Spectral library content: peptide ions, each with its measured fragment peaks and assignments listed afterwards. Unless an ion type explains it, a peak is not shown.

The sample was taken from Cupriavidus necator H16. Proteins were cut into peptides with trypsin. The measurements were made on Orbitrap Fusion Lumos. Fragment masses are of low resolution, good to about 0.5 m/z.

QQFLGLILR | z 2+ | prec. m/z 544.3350
[120.09 310] <imm F>
[174.98 142] <y1>
[239.07 292] <b2-H2O>
[240.02 296] <b2-NH3>
[387.13 321] <b3-NH3>
[514.43 168] <y4>
[535.20 708] <precursor-H2O++>
[571.34 1000] <y5>
[572.32 136] <y5 iso1>
[684.35 275] <y6>
[831.50 569] <y7>
[832.39 180] <y7 iso1>
Confidence in the match: secure, 99%

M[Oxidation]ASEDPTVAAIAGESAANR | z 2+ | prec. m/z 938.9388
[191.09 208] <a2>
[218.94 230] <b2>
[271.22 279] <y2-H2O>
[306.07 424] <b3>
[518.15 417] <y5>
[704.21 1000] <y7>
[775.37 342] <y8>
[786.66 186] <y16++>
[959.21 423] <y10>
[1030.48 330] <y11>
[1129.41 528] <y12>
[1230.34 310] <b13 or y13>
[1327.69 392] <y14>
[1571.97 384] <y16>
Confidence in the match: secure, 99%